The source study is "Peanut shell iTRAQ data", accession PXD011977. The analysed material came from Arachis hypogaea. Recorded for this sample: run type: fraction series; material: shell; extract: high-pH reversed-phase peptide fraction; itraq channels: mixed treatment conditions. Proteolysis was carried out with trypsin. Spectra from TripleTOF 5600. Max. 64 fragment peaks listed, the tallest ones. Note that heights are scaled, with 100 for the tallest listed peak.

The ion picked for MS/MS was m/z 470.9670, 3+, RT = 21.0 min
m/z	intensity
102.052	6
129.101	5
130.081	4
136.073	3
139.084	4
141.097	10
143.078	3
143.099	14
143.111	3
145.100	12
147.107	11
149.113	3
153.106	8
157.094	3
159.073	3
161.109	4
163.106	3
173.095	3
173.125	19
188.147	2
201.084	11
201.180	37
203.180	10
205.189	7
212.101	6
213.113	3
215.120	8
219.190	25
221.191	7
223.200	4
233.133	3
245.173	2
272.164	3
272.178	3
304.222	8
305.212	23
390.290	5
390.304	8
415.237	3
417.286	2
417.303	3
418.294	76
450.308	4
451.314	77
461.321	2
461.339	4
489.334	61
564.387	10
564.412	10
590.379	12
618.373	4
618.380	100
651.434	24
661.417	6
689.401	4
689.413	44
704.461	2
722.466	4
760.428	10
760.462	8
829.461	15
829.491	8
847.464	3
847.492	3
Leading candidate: [+304.2054]-LAEAASLK[+304.2054]
Posterior probability: 0.99
Mods: an iTRAQ 8-plex tag on the N-terminus and an iTRAQ 8-plex tag on K8
Molecular formula: C49[13C]14H111N15[15N]2O18
Calculated monoisotopic mass: 1409.8703 Da
Mass error: +6.3 ppm
Intensity explained: 48%
Bond coverage: 7 of 7
Measured neutral mass: 1409.879 Da
Order taken from the database: none
Explained peaks:
102.052	6	unassigned
129.101	5	unassigned
130.081	4	unassigned
136.073	3	unassigned
139.084	4	unassigned
141.097	10	unassigned
143.078	3	unassigned
143.099	14	unassigned
143.111	3	unassigned
145.100	12	unassigned
147.107	11	unassigned
149.113	3	unassigned
153.106	8	unassigned
157.094	3	unassigned
159.073	3	unassigned
161.109	4	unassigned
163.106	3	unassigned
173.095	3	unassigned
173.125	19	unassigned
188.147	2	unassigned
201.084	11	unassigned
201.180	37	unassigned
203.180	10	unassigned
205.189	7	unassigned
212.101	6	unassigned
213.113	3	unassigned
215.120	8	unassigned
219.190	25	unassigned
221.191	7	unassigned
223.200	4	unassigned
233.133	3	unassigned
245.173	2	unassigned
272.164	3	unassigned
272.178	3	unassigned
304.222	8	unassigned
305.212	23	tag ion
390.290	5	unassigned
390.304	8	a1
415.237	3	unassigned
417.286	2	unassigned
417.303	3	unassigned
418.294	76	b1
450.308	4	unassigned
451.314	77	y1
461.321	2	unassigned
461.339	4	a2
489.334	61	b2
564.387	10	unassigned
564.412	10	y2
590.379	12	a3
618.373	4	b3
618.380	100	unassigned
651.434	24	y3
661.417	6	a4
689.401	4	unassigned
689.413	44	b4
704.461	2	y4-H2O
722.466	4	y4
760.428	10	unassigned
760.462	8	b5
829.461	15	b6-H2O
829.491	8	unassigned
847.464	3	unassigned
847.492	3	b6